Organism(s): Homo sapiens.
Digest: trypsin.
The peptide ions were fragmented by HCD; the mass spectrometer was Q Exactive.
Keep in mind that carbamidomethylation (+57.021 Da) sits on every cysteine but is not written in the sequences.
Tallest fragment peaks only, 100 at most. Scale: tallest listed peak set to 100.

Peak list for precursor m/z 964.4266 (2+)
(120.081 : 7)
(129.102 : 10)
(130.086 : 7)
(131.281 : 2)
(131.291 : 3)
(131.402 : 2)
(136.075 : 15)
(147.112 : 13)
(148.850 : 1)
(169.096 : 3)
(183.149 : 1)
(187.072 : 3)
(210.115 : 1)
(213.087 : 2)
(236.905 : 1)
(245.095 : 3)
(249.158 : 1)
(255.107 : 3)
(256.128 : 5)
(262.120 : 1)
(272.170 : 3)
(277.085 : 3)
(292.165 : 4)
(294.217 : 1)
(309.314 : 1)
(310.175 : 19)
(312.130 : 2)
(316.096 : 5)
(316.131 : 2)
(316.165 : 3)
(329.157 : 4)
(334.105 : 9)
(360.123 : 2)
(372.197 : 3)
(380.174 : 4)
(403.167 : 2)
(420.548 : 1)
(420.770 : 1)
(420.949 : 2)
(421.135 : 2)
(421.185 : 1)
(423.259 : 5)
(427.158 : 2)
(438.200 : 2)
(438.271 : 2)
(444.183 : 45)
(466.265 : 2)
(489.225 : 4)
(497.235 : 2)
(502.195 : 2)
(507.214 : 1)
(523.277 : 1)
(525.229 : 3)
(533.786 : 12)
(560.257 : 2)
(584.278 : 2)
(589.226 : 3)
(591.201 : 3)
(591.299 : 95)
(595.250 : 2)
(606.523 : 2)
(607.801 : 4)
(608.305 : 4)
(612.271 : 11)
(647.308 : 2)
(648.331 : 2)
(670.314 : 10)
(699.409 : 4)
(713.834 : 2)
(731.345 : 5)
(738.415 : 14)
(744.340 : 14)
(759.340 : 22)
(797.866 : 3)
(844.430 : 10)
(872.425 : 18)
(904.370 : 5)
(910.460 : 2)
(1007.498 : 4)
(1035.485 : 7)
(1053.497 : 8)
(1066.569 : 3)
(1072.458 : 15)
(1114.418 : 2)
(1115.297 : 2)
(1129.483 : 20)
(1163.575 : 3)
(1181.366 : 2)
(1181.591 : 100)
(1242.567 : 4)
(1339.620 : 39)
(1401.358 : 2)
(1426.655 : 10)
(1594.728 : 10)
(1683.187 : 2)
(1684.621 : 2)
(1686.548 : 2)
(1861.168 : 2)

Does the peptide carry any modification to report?
Yes. Mods: oxidation on M3.

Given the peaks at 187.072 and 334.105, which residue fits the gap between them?
The residue mass of methionine (M) with oxidation is 147.035, which matches the gap of 147.033.

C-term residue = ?
R, arginine.

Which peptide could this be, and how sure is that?
GEM(ox)PASPLGPACPSAGCPR
Confidence: almost certain
Next best: -

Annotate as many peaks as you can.
1339.62 (y13), 1129.48 (y11), 1072.46 (y10), 744.34 (y7), 670.31 (y13++), 1426.66 (y14), 1594.73 (y16), 334.11 (b3), 256.13 (internal-PAS), 904.37 (y8), 316.10 (b3-H2O), 1242.57 (y12), 489.23 (y4), 797.87 (y16++), 525.23 (b6-CH4SO), 589.23 (b6), 272.17 (y2), 187.07 (b2), 316.13 (internal-M(ox)PA), 713.83 (y14++), 560.26 (y5), 438.20 (b5-CH4SO), 502.20 (b5), 466.27 (internal-PASPL)